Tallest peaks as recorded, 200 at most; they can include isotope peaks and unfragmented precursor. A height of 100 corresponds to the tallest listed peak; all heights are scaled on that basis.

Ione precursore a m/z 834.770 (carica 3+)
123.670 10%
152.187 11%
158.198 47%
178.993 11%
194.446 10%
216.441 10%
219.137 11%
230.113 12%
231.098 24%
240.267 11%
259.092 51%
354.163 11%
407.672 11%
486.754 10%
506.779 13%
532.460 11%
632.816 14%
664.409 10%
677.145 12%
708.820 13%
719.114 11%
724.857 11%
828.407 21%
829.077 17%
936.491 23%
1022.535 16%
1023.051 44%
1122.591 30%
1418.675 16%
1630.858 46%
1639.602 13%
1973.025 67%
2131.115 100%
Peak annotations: {"231.098": "a2", "259.092": "b2", "354.163": "b3-H2O", "829.077": "prec-NH3+++", "936.491": "y15++", "1022.535": "y17++", "1122.591": "y19++", "1418.675": "y11", "1630.858": "y13", "1973.025": "y16", "2131.115": "y18"}
ID: EEISATQIIVC(+57.02)TPEKWDIITR - fairly confident
Modified residues: carbamidomethylation on C11
Chemical formula: C110H180N28O36S
Theoretical neutral mass: 2501.2836 Da
Share of listed intensity explained: 55%
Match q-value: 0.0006
Protein: U5 small nuclear ribonucleoprotein 200 kDa helicase (SNRNP200, O75643)
Neutral mass: 2501.288 Da

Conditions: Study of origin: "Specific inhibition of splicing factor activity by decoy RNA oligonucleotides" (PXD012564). The sample originates from Homo sapiens. Experimental condition: strain: HEK293; material: nuclear extract; extract: biotinylated RNA oligonucleotide pull-down. The proteins were cleaved with trypsin. The spectra were recorded on Q Exactive. Peaks come from MaxQuant's processed lists, in which most multiply charged fragments are given as 1+.